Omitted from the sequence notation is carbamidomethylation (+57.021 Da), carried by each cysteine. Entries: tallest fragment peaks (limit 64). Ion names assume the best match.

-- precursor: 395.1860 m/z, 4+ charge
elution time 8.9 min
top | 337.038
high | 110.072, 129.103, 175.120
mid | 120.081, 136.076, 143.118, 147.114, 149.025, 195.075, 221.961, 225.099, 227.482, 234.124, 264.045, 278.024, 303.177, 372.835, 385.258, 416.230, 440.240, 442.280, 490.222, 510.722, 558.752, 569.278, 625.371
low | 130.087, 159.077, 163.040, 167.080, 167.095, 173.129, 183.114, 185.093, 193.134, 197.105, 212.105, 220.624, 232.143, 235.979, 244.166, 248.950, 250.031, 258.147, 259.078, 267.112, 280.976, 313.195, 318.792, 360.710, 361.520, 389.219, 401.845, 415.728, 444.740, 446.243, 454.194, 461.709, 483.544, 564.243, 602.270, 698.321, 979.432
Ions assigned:
- 110.072: imm(H)
- 120.081: imm(F)
- 175.120: y1
- 212.105: y4-NH3²⁺
- 220.624: y4²⁺
- 232.143: y2
- 303.177: y3
- 372.835: y10³⁺
- 401.845: y11³⁺
- 440.240: y4
- 461.709: y8²⁺
- 490.222: y9²⁺
- 558.752: y10²⁺
- 569.278: y5
- 602.270: y11²⁺
- 698.321: y6
- 979.432: y9
Suggested sequence: LNFSHGSHEEHAGR (prob. 99%)
PTMs: none; Molecular formula: C66H96N24O22; Calculated monoisotopic mass: 1576.7131 Da; Bond coverage: 10 of 13; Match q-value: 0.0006; Measured neutral mass: 1576.715 Da; Residues the ladder does not order: L1-F3, S7-H8

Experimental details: Cleavage enzyme: trypsin. MS2 spectra: HCD, acquired on Q Exactive HF.